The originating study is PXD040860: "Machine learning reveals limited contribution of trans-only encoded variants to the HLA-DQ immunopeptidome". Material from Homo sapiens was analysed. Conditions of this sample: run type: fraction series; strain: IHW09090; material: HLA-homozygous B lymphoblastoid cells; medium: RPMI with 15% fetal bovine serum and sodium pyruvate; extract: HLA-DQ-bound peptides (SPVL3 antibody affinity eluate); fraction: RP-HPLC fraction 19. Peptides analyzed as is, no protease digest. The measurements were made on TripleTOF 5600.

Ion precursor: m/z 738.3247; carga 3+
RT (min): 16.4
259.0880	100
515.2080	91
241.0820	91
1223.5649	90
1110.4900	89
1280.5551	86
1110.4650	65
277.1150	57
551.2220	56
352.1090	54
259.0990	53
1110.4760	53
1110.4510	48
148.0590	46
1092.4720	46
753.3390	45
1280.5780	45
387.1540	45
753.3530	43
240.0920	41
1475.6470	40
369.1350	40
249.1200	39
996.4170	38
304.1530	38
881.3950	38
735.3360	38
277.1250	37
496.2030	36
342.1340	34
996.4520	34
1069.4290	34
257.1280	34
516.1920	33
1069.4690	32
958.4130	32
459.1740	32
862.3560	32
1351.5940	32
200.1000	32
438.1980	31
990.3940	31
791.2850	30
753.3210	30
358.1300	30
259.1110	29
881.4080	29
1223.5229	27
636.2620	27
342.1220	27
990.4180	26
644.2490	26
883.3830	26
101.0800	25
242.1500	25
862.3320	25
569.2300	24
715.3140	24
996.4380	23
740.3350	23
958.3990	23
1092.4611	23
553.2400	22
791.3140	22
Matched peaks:
mz,ion
148.0590,y1
791.3140,y7
862.3320,y8
990.3940,y10
438.1980,b5
753.3390,b8
881.3950,b9
996.4170,b10
1110.4650,b11
1223.5649,b12
1280.5780,b13
1351.5940,b14
259.0880,y2-NH3
387.1540,y3-H2O
516.1920,y4-H2O
636.2620,b7-H2O
735.3360,b8-H2O
1092.4611,b11-H2O
200.1000,int(GAA)
242.1500,int(LGA)
496.2030,int(PGPED)
Proposed peptide: GPGPEDTVQDNLGAAGAEEEQE
Confidence: fairly high, 90%
Close rivals: none
Modified residues: none; Elemental formula: C89H137N25O41; Backbone bonds with an ion: 10 of 21; Source protein: Lymphocyte-specific protein 1 (LSP1, P33241); Protein positions: 144-165; Taxon: Homo sapiens; Measured neutral mass: 2211.952 Da